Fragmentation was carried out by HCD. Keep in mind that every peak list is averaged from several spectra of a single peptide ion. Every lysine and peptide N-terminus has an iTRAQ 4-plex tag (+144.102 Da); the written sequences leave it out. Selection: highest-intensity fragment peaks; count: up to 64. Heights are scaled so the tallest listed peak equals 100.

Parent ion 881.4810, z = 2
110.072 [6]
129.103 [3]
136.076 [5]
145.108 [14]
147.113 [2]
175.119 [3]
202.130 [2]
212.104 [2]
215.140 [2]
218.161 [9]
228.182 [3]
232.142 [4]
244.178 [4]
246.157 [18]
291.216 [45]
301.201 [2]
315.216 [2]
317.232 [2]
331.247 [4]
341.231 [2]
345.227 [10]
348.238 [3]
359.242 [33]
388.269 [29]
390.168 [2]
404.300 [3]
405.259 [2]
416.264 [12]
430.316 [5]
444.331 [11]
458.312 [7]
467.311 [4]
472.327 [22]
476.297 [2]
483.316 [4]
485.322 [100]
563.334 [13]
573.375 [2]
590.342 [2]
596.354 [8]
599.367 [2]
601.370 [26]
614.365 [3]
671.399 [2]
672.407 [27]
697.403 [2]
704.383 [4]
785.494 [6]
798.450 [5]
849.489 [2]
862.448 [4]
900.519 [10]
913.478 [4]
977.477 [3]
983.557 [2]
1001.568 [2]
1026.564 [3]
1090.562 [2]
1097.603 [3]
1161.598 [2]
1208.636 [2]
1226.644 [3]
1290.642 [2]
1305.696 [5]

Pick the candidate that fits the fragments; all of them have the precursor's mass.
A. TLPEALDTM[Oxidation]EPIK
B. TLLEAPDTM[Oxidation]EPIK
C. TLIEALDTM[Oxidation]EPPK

TLIEALDTM[Oxidation]EPPK, option C. Matched b and y ion counts: 4 for A, 10 for B and 17 for C.

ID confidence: confident
Peak labels: 485.322 -> y(3), 291.216 -> y(1), 359.242 -> b(2), 388.269 -> y(2), 672.407 -> b(5), 601.370 -> b(4), 472.327 -> b(3), 246.157 -> b(1), 145.108 -> whole tag, 444.331 -> a(3), 900.519 -> b(7), 218.161 -> a(1), 596.354 -> y(4)-H2O, 785.494 -> b(6), 798.450 -> y(6)-CH4SO, 913.478 -> y(7)-CH4SO, 862.448 -> y(6), 331.247 -> a(2), 467.311 -> y(3)-H2O, 614.365 -> y(4), 1097.603 -> y(9)-CH4SO, 1226.644 -> y(10)-CH4SO, 1026.564 -> y(8)-CH4SO, 977.477 -> y(7), 573.375 -> a(4), 1161.598 -> y(9), 849.489 -> prec-CH4SO^2, 1001.568 -> b(8), 697.403 -> y(5)-CH4SO, 983.557 -> b(8)-H2O, 1090.562 -> y(8), 1290.642 -> y(10), 341.231 -> b(2)-H2O